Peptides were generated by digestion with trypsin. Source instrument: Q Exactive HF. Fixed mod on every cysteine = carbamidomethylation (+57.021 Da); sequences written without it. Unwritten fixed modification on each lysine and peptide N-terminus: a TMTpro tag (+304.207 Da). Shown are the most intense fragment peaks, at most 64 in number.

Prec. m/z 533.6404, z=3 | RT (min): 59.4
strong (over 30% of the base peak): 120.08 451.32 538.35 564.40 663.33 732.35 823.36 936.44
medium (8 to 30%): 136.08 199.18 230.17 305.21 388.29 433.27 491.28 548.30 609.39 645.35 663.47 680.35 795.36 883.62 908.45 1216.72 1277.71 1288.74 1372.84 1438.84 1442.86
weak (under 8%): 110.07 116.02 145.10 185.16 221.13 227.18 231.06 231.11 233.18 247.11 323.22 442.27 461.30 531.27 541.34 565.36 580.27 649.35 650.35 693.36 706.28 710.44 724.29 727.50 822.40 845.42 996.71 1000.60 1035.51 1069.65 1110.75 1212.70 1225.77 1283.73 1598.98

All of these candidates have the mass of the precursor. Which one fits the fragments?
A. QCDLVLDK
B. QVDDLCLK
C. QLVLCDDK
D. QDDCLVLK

Choice D (QDDCLVLK). Matched b and y ions: 2 for A, 4 for B, 2 for C and 9 for D.

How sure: confident, 99%
Interpreted peaks: 231.06 = int. DD | 305.21 = whole tag | 433.27 = b1+ | 451.32 = y1+ | 531.27 = b2-NH3+ | 548.30 = b2+ | 564.40 = y2+ | 663.33 = b3+ | 663.47 = y3+ | 795.36 = a4+ | 823.36 = b4+ | 908.45 = a5+ | 936.44 = b5+ | 1035.51 = b6+